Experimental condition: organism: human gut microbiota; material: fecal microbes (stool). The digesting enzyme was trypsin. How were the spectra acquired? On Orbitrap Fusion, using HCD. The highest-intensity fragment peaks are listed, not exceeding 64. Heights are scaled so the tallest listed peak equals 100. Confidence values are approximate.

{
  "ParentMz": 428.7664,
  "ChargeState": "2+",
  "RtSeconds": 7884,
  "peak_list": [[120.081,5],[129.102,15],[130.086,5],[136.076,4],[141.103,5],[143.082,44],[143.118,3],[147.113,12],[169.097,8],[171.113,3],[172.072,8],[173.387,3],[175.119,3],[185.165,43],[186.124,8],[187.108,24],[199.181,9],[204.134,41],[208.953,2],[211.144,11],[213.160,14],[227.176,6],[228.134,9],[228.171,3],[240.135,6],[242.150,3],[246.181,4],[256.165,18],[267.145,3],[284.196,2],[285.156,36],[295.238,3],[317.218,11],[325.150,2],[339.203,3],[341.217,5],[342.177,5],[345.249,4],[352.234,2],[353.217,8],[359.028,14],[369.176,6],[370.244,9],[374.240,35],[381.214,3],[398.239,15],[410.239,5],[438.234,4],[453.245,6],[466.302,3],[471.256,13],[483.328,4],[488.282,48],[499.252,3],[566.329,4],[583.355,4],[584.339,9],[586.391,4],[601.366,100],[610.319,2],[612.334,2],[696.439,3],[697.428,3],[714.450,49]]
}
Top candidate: (+43.01)-VILNGLGK
Estimated confidence: good
Mods: carbamylation on the N-terminus | Monoisotopic mass: 855.5178 Da | Precursor mass error: +0.5 ppm | Matched intensity: 71% | Backbone bonds with an ion: 7 of 7 | Precursor neutral mass: 855.518 Da
Identified fragments:
ion	m/z
y1-H2O+	129.102
y1-NH3+	130.086
b1+	143.082
internal-GL-CO	143.118
y1+	147.113
internal-GL	171.113
internal-NG	172.072
y2-H2O+	186.124
y2-NH3+	187.108
internal-IL-CO	199.181
y2+	204.134
internal-IL	227.176
internal-LN	228.134
a2+	228.171
b2+	256.165
internal-LNG	285.156
y3+	317.218
internal-ILN	341.217
internal-NGLG	342.177
y4+	374.240
internal-ILNG	398.239
y5-NH3+	471.256
y5+	488.282
y6-NH3+	584.339
y6+	601.366
y7-NH3+	697.428
y7+	714.450